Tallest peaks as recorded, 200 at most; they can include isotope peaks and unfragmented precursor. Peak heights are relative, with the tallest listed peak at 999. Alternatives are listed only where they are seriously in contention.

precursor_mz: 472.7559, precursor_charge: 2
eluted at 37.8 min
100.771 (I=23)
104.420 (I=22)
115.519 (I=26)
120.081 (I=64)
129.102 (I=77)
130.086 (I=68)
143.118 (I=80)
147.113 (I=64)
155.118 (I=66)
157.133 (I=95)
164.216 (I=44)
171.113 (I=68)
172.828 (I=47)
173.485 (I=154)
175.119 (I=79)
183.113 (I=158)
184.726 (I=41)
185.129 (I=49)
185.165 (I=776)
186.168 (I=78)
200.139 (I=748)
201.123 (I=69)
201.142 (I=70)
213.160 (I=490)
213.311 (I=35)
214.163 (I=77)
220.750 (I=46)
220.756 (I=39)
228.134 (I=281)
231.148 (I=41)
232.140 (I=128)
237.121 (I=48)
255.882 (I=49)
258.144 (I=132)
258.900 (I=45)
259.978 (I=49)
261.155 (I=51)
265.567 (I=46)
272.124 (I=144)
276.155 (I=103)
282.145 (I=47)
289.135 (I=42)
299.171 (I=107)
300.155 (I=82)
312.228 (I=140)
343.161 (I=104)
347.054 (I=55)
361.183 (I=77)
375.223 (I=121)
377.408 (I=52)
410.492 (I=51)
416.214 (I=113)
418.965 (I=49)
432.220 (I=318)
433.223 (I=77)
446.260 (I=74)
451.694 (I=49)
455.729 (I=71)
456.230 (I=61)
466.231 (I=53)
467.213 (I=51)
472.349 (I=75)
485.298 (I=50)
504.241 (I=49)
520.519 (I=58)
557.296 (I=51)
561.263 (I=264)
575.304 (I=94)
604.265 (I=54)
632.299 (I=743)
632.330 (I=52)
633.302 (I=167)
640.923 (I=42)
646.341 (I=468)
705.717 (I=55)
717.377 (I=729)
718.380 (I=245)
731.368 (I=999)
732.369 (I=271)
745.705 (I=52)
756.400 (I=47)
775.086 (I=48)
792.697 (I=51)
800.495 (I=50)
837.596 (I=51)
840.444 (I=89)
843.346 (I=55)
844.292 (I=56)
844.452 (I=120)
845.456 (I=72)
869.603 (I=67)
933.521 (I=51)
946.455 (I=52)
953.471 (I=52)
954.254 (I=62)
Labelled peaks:
  147.11 y1 +K
  276.16 y2 +E
  375.22 y3 +V
  446.26 y4 +A
  575.30 y5 +E
  646.34 y6 +A
  717.38 y7 +A
  228.13 b2 +NL
  299.17 b3 +A
  129.10 y1-H2O
  130.09 y1-NH3
  258.14 y2-H2O
  557.30 y5-H2O
  282.15 b3-NH3
  200.14 a2
  272.12 internal-AAE
  300.16 internal-EAV
  343.16 internal-AAEA
  201.14 a2 isotope
  718.38 y7 isotope
Rank 1: NLAAEAVEK
Reliability: near certain, 99%
Modified residues: none; Elemental formula: C40H69N11O15; Calculated mass: 943.4975 Da; Matched intensity: 32%; Bonds covered: 7 of 8; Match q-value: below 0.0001; Observed mass: 943.497 Da; Stretches of unproven order: N1-L2
Probably co-isolated: VLVAEAEGR/2 at m/z 472.26, with y1 175.12, b2 213.16, y2 232.14, b3 312.23, y3 361.18, y4 432.22, y5 561.26, y6 632.30, y7 731.37, y8 844.45

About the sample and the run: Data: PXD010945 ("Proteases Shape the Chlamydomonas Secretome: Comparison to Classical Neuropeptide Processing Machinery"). In terms of species, the sample is from Chlamydomonas reinhardtii. The peptides come from proteins digested with trypsin. Instrument for these spectra: Orbitrap Fusion.